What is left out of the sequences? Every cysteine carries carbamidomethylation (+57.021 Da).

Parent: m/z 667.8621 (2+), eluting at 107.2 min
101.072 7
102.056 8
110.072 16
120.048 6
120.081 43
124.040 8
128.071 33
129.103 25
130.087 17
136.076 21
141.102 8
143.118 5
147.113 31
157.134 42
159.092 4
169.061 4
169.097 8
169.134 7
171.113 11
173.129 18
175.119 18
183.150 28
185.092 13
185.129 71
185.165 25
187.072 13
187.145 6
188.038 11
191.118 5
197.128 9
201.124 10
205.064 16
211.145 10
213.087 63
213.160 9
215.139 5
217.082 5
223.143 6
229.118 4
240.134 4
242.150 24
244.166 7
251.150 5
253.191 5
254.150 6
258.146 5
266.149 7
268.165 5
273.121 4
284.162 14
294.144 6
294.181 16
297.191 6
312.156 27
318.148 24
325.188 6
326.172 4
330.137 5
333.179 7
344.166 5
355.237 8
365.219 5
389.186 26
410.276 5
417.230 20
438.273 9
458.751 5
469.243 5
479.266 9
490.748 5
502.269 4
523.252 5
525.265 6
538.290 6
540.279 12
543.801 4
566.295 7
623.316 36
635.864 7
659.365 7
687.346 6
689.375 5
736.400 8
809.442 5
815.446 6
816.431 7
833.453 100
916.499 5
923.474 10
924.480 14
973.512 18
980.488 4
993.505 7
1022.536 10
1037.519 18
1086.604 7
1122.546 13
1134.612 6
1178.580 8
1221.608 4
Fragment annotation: 120.081 (imm F); 129.103 (y1-H2O); 130.087 (y1-NH3); 147.113 (y1); 157.134 (a2); 185.129 (b2); 240.134 (internal-IGS-H2O); 242.150 (internal-ALG); 258.146 (internal-IGS); 268.165 (internal-PIG); 273.121 (internal-SNA); 294.181 (y2); 318.148 (internal-LGM(+15.99)); 355.237 (b4); 365.219 (y3); 389.186 (internal-ALGM(+15.99)); 417.230 (y8++); 438.273 (b5-CH4SO); 458.751 (y9-CH4SO++); 469.243 (internal-PIGSN); 479.266 (y4); 490.748 (y9++); 502.269 (b5); 540.279 (internal-PIGSNA); 566.295 (y5); 623.316 (y6); 635.864 (parent-CH4SO++); 736.400 (y7); 815.446 (y8-H2O); 816.431 (y8-NH3); 833.453 (y8); 973.512 (y10-CH4SO); 980.488 (y9); 1037.519 (y10)
Assignment: IALGM(+15.99)PIGSNAFK (0.99)
Mods: oxidation on M5 | Precursor error: +2.4 ppm | Explained intensity: 49% | Cleavages seen: 11 of 12 | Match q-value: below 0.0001 | Source protein: PSP proline-rich domain-containing protein (sftb-2, O16997) | Residues: 313-325 | Protein's organism: Caenorhabditis elegans | Order taken from the database: I1-A2

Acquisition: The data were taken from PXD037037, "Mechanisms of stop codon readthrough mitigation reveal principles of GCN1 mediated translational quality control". The study covers Caenorhabditis elegans and Homo sapiens. The proteins were cleaved with trypsin. Spectra from Q Exactive HF, fragmentation method HCD.